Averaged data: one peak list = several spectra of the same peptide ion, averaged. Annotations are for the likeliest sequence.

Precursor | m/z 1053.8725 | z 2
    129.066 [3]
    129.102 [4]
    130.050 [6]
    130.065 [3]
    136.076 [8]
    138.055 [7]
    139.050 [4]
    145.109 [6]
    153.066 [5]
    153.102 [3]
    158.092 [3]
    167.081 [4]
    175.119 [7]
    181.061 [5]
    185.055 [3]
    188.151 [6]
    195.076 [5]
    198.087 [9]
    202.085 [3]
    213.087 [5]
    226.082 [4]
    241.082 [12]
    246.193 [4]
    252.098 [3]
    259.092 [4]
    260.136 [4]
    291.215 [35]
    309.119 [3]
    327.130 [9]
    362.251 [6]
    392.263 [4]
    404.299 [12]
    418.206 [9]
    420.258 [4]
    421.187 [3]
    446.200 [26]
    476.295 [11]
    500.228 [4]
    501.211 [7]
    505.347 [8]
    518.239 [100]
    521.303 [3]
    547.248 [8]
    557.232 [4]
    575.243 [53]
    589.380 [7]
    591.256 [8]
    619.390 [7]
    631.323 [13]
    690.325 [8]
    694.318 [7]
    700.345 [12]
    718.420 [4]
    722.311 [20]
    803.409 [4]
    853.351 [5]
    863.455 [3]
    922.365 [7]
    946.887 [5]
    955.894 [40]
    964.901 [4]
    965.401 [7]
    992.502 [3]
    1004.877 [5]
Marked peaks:
175.119 y1
421.187 y3
518.239 y4
631.323 y5
260.136 b1
446.200 b3
575.243 b4
722.311 b5
853.351 b6
158.092 y1-17
500.228 y4-18
501.211 y4-17
700.345 y6-98
557.232 b4-18
922.365 b7-98
418.206 a3
547.248 a4
694.318 a5
1004.877 precursor-98^2
241.082 internal EE-18
259.092 internal EE
145.109 whole tag
Assignment: [iTRAQ4plex]-DGEEFMS[Phospho]C[Carbamidomethyl]ES[Phospho]IPMDR
How sure: 0.99
Not ruled out: nothing close
Modifications: an iTRAQ 4-plex tag on the N-terminus, phosphorylation on S7, carbamidomethylation on C8 and phosphorylation on S10
Calculated mass: 2105.7304 Da
Share of listed intensity explained: 52%

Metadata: This sample is of Plasmodium falciparum origin. Fragmentation = HCD.